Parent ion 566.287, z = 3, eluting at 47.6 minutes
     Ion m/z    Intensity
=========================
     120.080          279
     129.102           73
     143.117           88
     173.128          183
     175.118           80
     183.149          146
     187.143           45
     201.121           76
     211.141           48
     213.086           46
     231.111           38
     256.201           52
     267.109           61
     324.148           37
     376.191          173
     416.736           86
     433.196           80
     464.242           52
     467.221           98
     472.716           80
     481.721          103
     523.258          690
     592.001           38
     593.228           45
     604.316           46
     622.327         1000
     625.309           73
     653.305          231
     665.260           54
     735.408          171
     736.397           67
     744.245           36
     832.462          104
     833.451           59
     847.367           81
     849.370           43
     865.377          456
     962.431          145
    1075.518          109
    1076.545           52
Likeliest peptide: SLEHWPDPIVFSNR
Reliability: confident
Modified residues: none; Chemical formula: C78H113N21O22; Calculated monoisotopic mass: 1695.8369 Da; Matched intensity: 86%; Bonds covered: 9 of 13; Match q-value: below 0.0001; Protein's organism: Caenorhabditis elegans; Observed mass: 1695.839 Da; Residues whose order the peaks leave open: S1-L2, E3-H4, P6-D7, S12-N13
Peaks accounted for: F immonium = 120.080, a2 = 173.128, y1 = 175.118, int(PI-CO) = 183.149, b2 = 201.121, int(PI) = 211.141, int(PD) = 213.086, int(EH) = 267.109, y3 = 376.191, y7²⁺ = 416.736, b7²⁺ = 433.196, b4 = 467.221, b8-H2O²⁺ = 472.716, b8²⁺ = 481.721, y4 = 523.258, y5-H2O = 604.316, y5 = 622.327, a5 = 625.309, b5 = 653.305, y6 = 735.408, y7 = 832.462, b7-H2O = 847.367, b7 = 865.377, b8 = 962.431, b9 = 1075.518

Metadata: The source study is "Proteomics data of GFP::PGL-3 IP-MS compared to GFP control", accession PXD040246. The biological material was derived from Caenorhabditis elegans. The sample: material: embryos; treatment: heat stress (26 °C); extract: GFP-Trap immunoprecipitation. The protease used was trypsin. The instrument was Orbitrap Exploris 480, and the fragmentation method was HCD.